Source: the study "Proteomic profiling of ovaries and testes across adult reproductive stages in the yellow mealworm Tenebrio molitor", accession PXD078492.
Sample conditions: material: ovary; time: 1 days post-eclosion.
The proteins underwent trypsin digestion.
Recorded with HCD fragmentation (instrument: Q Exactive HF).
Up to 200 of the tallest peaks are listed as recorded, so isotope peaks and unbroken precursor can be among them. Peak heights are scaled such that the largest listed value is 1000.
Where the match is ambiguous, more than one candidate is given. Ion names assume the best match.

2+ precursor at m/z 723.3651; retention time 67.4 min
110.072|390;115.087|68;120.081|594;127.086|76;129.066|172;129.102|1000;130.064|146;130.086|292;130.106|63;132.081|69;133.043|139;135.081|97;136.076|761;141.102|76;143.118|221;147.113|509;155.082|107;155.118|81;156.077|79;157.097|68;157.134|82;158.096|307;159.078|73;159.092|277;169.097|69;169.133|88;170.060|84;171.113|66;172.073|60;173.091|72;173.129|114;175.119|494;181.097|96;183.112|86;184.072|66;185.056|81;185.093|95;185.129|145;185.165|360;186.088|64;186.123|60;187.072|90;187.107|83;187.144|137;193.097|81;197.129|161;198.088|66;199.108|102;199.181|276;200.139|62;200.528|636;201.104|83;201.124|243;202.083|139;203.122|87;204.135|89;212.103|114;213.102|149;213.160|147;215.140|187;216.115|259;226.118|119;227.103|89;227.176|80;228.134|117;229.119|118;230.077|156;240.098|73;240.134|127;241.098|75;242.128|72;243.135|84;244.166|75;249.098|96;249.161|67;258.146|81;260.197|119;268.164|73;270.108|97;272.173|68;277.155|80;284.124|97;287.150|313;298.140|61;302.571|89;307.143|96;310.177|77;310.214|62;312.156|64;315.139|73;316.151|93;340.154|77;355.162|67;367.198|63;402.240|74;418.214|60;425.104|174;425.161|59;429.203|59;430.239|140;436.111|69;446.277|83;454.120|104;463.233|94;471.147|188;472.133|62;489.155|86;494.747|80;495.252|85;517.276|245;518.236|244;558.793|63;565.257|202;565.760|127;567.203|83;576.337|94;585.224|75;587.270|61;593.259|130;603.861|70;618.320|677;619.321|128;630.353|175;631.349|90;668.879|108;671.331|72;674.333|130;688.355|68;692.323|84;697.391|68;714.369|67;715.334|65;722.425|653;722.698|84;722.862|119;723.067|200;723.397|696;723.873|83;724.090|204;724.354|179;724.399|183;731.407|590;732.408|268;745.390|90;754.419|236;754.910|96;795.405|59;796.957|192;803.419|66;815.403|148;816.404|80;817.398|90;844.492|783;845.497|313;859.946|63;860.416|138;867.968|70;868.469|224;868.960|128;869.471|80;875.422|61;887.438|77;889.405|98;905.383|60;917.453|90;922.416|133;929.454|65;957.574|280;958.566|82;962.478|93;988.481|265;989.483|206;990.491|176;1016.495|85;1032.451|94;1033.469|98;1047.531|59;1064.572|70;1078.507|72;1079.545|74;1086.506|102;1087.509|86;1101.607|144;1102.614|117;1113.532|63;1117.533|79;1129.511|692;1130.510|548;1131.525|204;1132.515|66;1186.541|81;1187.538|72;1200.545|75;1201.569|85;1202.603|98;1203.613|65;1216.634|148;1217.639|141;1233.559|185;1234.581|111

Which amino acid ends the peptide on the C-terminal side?
Arginine [R].

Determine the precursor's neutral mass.
In daltons, 1444.716, from (m/z − 1.00728) × 2.

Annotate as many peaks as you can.
175.119  y1
430.239  y4
517.276  y5
618.320  y6
731.407  y7
844.492  y8
957.574  y9
1101.607  y11
1216.634  y12
230.077  b2
489.155  b5
715.334  b7
929.454  b9
1016.495  b10
1113.532  b11
471.147  b5-H2O
472.133  b5-NH3
585.224  b6-NH3
202.083  a2
714.369  p-H2O²⁺
240.134  internal GSI-H2O
258.146  internal GSI
619.321  y6 isotope
732.408  y7 isotope
845.497  y8 isotope
1102.614  y11 isotope
1217.639  y12 isotope

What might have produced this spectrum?
* NDDGSILITSPTGR	firm

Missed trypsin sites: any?
No, none.

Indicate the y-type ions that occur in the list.
y1, y4, y5, y6, y7, y8, y9, y11 and y12.

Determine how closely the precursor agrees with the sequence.
Theoretical m/z 723.3652; mass error -0.1 ppm.

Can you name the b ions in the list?
b2, b5, b7, b9, b10 and b11.